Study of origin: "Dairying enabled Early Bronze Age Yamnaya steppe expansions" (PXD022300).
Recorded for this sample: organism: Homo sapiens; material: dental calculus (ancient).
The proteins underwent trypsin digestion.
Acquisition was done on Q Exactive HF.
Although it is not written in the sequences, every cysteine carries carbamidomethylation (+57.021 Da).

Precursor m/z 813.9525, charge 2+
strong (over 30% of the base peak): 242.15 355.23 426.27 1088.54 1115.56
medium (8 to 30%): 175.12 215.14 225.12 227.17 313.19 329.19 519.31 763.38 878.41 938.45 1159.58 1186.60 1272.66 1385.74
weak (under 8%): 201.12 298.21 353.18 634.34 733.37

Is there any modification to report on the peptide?
Yes. To report: deamidation on N8 and deamidation on N10.

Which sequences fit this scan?
IQLLAPLN[+0.9840]EN[+0.9840]STIAK
Match confidence: 0.99
Other contenders: none in contention

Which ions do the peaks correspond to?
1088.54 (y10+); 242.15 (b2+); 355.23 (b3+); 426.27 (internal QLLA); 1159.58 (y11+); 519.31 (y5+); 763.38 (y7+); 878.41 (y8+); 1272.66 (y12+); 227.17 (internal LL); 1385.74 (y13+); 215.14 (internal TI); 225.12 (b2-NH3+); 634.34 (y6+); 298.21 (internal LLA); 201.12 (y2-NH3+)